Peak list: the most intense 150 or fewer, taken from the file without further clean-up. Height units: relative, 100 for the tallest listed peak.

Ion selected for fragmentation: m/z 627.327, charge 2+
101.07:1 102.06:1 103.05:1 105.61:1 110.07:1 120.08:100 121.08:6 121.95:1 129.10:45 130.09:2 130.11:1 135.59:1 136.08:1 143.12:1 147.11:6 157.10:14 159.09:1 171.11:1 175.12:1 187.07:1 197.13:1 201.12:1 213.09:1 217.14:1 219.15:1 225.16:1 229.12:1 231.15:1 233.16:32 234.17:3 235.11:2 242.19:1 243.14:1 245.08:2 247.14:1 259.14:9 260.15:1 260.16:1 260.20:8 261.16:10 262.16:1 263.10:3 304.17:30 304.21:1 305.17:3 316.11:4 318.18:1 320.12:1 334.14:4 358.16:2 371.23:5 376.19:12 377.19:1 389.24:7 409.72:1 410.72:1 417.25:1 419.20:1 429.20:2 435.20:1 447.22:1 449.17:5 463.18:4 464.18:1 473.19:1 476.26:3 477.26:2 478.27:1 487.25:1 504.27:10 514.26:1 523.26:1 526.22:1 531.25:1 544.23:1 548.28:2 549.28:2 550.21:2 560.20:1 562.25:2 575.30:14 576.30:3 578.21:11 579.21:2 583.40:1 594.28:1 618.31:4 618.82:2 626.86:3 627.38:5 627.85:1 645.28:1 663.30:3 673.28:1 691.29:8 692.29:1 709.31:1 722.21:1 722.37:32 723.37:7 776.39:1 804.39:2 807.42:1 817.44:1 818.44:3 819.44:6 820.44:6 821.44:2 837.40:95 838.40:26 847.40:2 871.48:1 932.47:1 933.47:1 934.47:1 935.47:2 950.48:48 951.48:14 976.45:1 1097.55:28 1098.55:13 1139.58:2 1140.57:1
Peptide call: GVFLDFADEIK
Probability: 99%
Modified residues: none
Formula: C59H88N12O18
Bond coverage: 9 of 10
Source protein: succinate dehydrogenase (Amuc_0985, B2UQS9)
Protein positions: 368-378
Organism: Akkermansia muciniphila
Observed mass: 1252.639 Da
Fragment ions: 102.06 (imm(E)); 120.08 (imm(F)); 121.08 (imm(F)+i); 129.10 (a2); 130.09 (y1-NH3); 130.11 (a2+i); 147.11 (y1); 157.10 (b2); 187.07 (internal AD); 201.12 (internal LD-CO); 219.15 (internal VF-CO); 229.12 (internal LD); 233.16 (internal FL-CO); 234.17 (internal FL-CO+i); 235.11 (internal DF-CO); 242.19 (y2-H2O); 243.14 (internal EI); 245.08 (internal DE); 247.14 (internal VF); 260.20 (y2); 261.16 (internal FL); 262.16 (internal FL+i); 263.10 (internal DF); 304.17 (b3); 305.17 (b3+i); 316.11 (internal ADE); 334.14 (internal DFA); 371.23 (y3-H2O); 376.19 (internal FLD); 377.19 (internal FLD+i); 389.24 (y3); 417.25 (b4); 429.20 (internal ADEI); 447.22 (internal LDFA); 449.17 (internal DFAD); 463.18 (internal FADE); 504.27 (y4); 549.28 (y9^2); 575.30 (y5); 618.31 (precursor-H2O^2); 618.82 (precursor-H2O^2+i); 722.37 (y6); 723.37 (y6+i); 837.40 (y7); 838.40 (y7+i); 847.40 (b8-H2O); 932.47 (y8-H2O); 933.47 (y8-H2O+i); 950.48 (y8); 951.48 (y8+i); 976.45 (b9-H2O); 1097.55 (y9); 1098.55 (y9+i)

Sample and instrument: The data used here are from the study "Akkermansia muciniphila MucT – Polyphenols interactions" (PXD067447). Derived from Akkermansia muciniphila ATCC BAA-835. The sample: strain: MucT (ATCC BAA-835); material: cells; medium: basal medium; treatment: vehicle control; time: 12 h. The peptides come from proteins digested with trypsin. Instrument used: Orbitrap Exploris 480. Fragmentation used: HCD.